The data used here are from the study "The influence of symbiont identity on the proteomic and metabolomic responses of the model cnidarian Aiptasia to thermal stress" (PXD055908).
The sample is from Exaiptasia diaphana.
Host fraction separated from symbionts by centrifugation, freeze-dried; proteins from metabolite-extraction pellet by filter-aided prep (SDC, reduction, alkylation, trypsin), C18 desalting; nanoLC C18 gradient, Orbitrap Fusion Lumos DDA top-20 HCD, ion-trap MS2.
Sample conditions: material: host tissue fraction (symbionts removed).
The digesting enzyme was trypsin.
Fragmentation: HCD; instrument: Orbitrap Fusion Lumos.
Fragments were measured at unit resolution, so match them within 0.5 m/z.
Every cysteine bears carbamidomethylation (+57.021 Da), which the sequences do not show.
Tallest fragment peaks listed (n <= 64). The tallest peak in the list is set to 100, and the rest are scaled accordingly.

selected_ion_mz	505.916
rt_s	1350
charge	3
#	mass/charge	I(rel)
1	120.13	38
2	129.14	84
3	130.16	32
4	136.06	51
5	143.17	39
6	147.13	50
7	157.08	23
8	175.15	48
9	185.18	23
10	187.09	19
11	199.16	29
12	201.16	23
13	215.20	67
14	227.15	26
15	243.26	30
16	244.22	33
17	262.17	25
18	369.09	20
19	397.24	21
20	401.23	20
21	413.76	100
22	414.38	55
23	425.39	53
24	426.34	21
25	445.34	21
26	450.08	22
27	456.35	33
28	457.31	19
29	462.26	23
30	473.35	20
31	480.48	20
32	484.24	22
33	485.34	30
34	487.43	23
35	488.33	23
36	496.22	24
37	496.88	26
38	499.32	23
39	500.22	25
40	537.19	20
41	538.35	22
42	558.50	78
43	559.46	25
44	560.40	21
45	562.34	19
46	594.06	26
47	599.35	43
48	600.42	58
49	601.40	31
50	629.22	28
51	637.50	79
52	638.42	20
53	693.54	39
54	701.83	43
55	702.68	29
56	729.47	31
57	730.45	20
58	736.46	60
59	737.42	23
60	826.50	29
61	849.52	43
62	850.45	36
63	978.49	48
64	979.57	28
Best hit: LESAHEIHNFYR
Assignment confidence: 99%
Other contenders: nothing close
Calculated mass: 1514.7266 Da; Protein: Spectrin alpha chain (A0A913XIN2); Residues: 255-266; Taxon: Exaiptasia diaphana; Order taken from the database: F10-Y11
Ions assigned:
ion	m/z
imm. F	120.13
imm. Y	136.06
y1	175.15
a2	215.20
b2 or y3^2	243.26
b4	401.23
y6^2	425.39
y3	485.34
precursor-18^3	500.22
b5	538.35
y8^2	558.50
y9^2	594.06
y4	599.35
y10^2	637.50
y11^2	701.83
y5	736.46
y5+i	737.42
y6	849.52
y7	978.49
y7+i	979.57